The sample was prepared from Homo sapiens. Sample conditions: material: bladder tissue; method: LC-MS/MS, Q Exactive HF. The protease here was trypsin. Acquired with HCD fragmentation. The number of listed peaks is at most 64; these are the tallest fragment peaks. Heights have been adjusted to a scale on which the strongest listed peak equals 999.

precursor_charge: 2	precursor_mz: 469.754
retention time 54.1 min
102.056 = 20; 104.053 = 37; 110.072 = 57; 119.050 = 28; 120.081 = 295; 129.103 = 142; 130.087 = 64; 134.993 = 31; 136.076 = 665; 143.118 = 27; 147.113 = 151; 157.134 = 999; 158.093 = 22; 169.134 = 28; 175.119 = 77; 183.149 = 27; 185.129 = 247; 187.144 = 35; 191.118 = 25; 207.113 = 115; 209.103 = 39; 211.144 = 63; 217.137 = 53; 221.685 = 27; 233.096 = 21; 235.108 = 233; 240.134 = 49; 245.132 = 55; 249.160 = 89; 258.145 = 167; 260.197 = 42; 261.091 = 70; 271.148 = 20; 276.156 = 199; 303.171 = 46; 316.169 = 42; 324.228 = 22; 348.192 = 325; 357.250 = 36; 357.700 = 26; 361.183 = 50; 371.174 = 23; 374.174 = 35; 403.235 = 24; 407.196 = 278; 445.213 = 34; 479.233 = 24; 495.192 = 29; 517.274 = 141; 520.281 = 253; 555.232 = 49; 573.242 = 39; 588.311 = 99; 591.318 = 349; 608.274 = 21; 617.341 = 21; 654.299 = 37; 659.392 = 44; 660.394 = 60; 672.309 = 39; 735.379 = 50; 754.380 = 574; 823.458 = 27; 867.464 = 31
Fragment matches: 102.056 [imm(E)], 104.053 [imm(M)], 129.103 [y_1-H2O], 130.087 [y_1-NH3], 136.076 [imm(Y)], 147.113 [y_1], 157.134 [a_2], 185.129 [b_2], 207.113 [int(YA-CO)], 217.137 [int(LM-CO)], 233.096 [int(ME-CO)], 235.108 [int(YA)], 245.132 [int(LM)], 258.145 [y_2-H2O], 261.091 [int(ME)], 276.156 [y_2], 316.169 [int(ALM)], 348.192 [b_3], 374.174 [int(LME)], 407.196 [y_3], 445.213 [int(ALME)], 479.233 [int(YALM)], 520.281 [y_4], 591.318 [y_5], 754.380 [y_6], 867.464 [y_7]
Hits:
  ALYALMEK (0.99)
Modifications: none
Molecular formula: C43H71N9O12S
Theoretical neutral mass: 937.4943 Da
Matched intensity: 74%
Bonds covered: 7 of 7
Neutral mass: 937.493 Da